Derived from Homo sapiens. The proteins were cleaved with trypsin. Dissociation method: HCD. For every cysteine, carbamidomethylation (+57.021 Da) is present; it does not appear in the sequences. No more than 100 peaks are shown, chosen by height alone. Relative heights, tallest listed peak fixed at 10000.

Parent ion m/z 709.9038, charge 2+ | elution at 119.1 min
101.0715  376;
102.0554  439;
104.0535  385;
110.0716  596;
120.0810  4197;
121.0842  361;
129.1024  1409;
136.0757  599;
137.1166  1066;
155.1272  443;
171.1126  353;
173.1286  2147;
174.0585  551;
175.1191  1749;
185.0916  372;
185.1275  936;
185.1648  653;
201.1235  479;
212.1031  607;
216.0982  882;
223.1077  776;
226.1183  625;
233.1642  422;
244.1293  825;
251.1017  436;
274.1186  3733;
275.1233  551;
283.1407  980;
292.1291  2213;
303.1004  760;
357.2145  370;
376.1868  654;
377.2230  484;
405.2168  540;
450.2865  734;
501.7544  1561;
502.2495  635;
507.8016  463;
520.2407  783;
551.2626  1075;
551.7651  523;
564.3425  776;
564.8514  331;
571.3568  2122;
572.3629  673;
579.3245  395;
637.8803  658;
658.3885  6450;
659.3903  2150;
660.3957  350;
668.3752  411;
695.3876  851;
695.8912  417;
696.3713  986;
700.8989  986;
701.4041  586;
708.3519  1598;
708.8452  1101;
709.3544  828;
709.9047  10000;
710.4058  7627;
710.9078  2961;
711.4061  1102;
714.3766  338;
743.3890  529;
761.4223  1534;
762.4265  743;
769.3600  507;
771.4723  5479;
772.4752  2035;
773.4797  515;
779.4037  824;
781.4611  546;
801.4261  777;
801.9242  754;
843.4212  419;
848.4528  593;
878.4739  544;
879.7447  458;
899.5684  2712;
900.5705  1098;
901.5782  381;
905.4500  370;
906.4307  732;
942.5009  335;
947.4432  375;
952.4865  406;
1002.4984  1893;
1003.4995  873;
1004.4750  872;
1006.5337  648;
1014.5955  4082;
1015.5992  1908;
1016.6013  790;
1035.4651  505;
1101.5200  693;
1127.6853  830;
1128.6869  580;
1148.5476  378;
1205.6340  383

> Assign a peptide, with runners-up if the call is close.
GSFLDKISPSVLR, 0.99

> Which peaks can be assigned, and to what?
120.0810: F immonium, 121.0842: F immonium 13C, 173.1286: int. IS-CO, 175.1191: y1, 185.0916: int. SP, 201.1235: int. IS, 244.1293: int. DK, 274.1186: b3-H2O, 275.1233: b3-H2O 13C, 292.1291: b3, 357.2145: int. LDK, 376.1868: int. FLD, 405.2168: b4, 450.2865: y8^2, 507.8016: y9^2, 520.2407: b5, 564.3425: y10^2, 571.3568: y5, 572.3629: y5 13C, 637.8803: y11^2, 658.3885: y6, 659.3903: y6 13C, 660.3957: y6 13C2, 700.8989: precursor-H2O^2, 701.4041: precursor-H2O^2 13C, 709.9047: precursor^2, 710.4058: precursor^2 13C, 710.9078: precursor^2 13C2, 711.4061: precursor^2 13C3, 761.4223: b7, 762.4265: b7 13C, 771.4723: y7, 772.4752: y7 13C, 773.4797: y7 13C2, 848.4528: b8, 899.5684: y8, 900.5705: y8 13C, 901.5782: y8 13C2, 1014.5955: y9, 1015.5992: y9 13C, 1016.6013: y9 13C2, 1127.6853: y10, 1128.6869: y10 13C

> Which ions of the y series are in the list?
y1, y5, y6, y7, y8, y9, y10 and y11.

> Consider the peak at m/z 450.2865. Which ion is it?
The annotation at m/z 450.2865 is y8^2, which stands for the last 8 residues (KISPSVLR), charge 2+.

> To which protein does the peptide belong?
Specifically androgen-regulated gene protein (SARG, Q9BW04), residues 512 to 524.